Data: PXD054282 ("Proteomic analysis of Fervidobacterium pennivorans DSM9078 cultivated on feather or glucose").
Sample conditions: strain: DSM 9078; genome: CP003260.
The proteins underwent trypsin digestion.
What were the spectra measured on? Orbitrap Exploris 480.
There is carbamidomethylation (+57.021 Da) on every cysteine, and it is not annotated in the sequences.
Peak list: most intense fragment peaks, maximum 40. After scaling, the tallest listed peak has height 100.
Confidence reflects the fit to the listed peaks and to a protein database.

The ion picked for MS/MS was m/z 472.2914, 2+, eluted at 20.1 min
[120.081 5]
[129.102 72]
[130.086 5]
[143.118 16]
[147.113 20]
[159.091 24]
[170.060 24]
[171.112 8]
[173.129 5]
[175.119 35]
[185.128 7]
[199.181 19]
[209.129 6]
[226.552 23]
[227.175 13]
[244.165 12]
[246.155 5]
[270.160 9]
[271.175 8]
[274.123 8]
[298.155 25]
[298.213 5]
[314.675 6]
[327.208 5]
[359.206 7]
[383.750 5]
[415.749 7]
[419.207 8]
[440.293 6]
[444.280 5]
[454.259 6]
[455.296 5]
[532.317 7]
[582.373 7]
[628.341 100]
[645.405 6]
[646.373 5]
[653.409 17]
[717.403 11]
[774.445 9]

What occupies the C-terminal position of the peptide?
Arginine (R).

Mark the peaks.
175.12 → y1
419.21 → y3
646.37 → y5
717.40 → y6
359.21 → y6 2+
415.75 → y7 2+
227.18 → b2
298.21 → b3
582.37 → y5-CH4SO
653.41 → y6-CH4SO
327.21 → y6-CH4SO 2+
383.75 → y7-CH4SO 2+
199.18 → a2
440.29 → p-CH4SO 2+

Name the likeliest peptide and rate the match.
ILAVKPM[+15.9949]R
Estimated probability: 98%
Other contenders: none found

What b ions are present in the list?
b2 and b3.

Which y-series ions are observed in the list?
y1, y3, y5, y6 and y7.

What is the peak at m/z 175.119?
Identity of m/z 175.119: y1 - the last residue (R), charge 1+.

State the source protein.
Rod shape-determining protein (ENL60_01265, A0A832IIR3), residues 60 to 67; the same sequence is also encoded elsewhere (other genes: 1).